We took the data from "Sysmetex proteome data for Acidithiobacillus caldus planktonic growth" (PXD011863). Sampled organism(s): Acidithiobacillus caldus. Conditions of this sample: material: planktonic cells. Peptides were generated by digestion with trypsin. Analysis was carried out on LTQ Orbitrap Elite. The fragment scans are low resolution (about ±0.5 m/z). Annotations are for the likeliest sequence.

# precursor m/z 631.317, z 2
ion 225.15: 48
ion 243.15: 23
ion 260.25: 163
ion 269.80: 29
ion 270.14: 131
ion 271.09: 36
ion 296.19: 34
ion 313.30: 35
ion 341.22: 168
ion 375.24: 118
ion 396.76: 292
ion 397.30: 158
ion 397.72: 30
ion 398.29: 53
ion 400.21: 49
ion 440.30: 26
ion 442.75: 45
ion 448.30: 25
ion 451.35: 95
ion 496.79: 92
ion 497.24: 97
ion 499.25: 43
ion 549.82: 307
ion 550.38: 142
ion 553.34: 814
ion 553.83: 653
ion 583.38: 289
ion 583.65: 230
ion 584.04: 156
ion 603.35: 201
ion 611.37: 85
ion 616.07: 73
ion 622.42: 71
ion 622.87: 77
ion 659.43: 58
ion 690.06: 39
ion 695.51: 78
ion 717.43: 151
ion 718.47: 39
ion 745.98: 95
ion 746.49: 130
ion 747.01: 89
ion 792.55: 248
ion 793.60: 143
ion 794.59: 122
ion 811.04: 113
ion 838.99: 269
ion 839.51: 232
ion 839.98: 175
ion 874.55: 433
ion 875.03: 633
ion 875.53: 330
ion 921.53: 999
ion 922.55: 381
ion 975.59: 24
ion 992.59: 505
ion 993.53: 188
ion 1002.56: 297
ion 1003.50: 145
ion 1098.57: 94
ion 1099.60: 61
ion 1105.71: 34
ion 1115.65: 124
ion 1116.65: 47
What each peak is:
y2+ 260.25
y3+ 375.24
y5+ 603.35
y6+ 717.43
y8+ 921.53
y9+ 992.59
y9++ 496.79
y10+ 1105.71
y10++ 553.34
b3+ 270.14
b4+ 341.22
b7+ 659.43
b10+ 1002.56
b11+ 1115.65
y2-NH3+ 243.15
y9-NH3+ 975.59
b11-NH3+ 1098.57
a4+ 313.30
parent-H2O++ 622.42
y6+ isotope 718.47
y8+ isotope 922.55
y9+ isotope 993.53
b10+ isotope 1003.50
b11-NH3+ isotope 1099.60
b11+ isotope 1116.65
Call: GVIAGM[Oxidation]NPMDLK
Confidence in the match: 0.99
Next best: none close
PTMs: oxidation on M6 | Calculated monoisotopic mass: 1260.6206 Da | Bond coverage: 8 of 11 | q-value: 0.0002 | Source protein: Chaperonin GroEL (groEL, A0A1E7YW66) | Residues: 106-117 | Precursor neutral mass: 1260.619 Da | Order not shown by the fragments: G1-V2, G5-M6, P8-M9